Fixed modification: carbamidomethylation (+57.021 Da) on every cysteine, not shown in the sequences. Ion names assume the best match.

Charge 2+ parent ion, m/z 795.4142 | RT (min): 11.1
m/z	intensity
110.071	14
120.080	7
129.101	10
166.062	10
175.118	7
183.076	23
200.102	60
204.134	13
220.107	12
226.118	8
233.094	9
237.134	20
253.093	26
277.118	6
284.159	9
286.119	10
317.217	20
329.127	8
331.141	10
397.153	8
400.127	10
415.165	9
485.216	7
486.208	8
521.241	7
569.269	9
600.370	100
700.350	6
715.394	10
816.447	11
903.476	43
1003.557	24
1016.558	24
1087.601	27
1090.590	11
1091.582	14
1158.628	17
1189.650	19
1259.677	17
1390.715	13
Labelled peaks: 129.101 (y1-H2O); 183.076 (b2-NH3); 200.102 (b2); 204.134 (y2); 233.094 (int MT); 284.159 (int PSV); 317.217 (y3); 331.141 (b3); 415.165 (b4-NH3); 485.216 (b5-H2O); 486.208 (b5-NH3); 600.370 (y6); 715.394 (y7); 816.447 (y8); 903.476 (y9); 1016.558 (y10); 1087.601 (y11); 1158.628 (y12); 1259.677 (y13); 1390.715 (y14)
Candidates, best first: {"AQMTAALSTDPSVLGK": 0.99}
Modifications: none
Formula: C67H116N18O24S
Calculated mass: 1588.8131 Da
Mass error: +0.5 ppm
Share of listed intensity explained: 65%
Backbone bonds with an ion: 11 of 15
Residues the ladder does not order: A1-Q2, P11-V13, G15-K16

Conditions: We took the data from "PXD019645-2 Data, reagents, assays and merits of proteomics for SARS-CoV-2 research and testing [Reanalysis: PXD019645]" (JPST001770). The proteins had been digested by trypsin. The peptides were measured on Orbitrap Fusion Lumos.